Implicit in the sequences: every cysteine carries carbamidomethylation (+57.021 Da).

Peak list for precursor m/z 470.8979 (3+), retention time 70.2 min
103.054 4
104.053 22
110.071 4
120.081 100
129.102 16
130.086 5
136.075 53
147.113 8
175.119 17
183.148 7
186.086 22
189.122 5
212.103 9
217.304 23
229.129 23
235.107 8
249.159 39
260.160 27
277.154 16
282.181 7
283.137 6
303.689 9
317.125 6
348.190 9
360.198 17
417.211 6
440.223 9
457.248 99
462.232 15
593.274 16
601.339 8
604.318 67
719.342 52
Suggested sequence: YIANMVDFPNAR
Assignment confidence: very high, 99%
Modifications: none
Molecular formula: C63H95N17O18S
Calculated mass: 1409.6762 Da
Explained intensity: 81%
Cleavages seen: 9 of 11
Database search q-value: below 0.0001
Residues the ladder does not order: Y1-I2, N10-A11
Peak annotations: 104.053 = immonium M | 120.081 = immonium F | 136.075 = immonium Y | 175.119 = y1 | 186.086 = internal-AN | 212.103 = internal-PN | 229.129 = y4++ | 249.159 = a2 | 277.154 = b2 | 283.137 = internal-PNA | 317.125 = internal-ANM | 348.190 = b3 | 360.198 = y3 | 440.223 = y4-NH3 | 457.248 = y4 | 462.232 = b4 | 593.274 = b5 | 604.318 = y5 | 719.342 = y6

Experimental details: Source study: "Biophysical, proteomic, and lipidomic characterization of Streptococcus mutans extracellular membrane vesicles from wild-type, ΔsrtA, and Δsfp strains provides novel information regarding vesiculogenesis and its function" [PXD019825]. Source organism: Streptococcus mutans serotype C. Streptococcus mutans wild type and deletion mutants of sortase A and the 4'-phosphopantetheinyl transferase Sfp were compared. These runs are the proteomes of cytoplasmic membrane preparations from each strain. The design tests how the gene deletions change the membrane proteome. Recorded for this sample: material: cytoplasmic membrane; medium: Terleckyj defined medium; genotype: wild type. Proteins were proteolysed with trypsin. For these measurements the instrument was Q Exactive HF.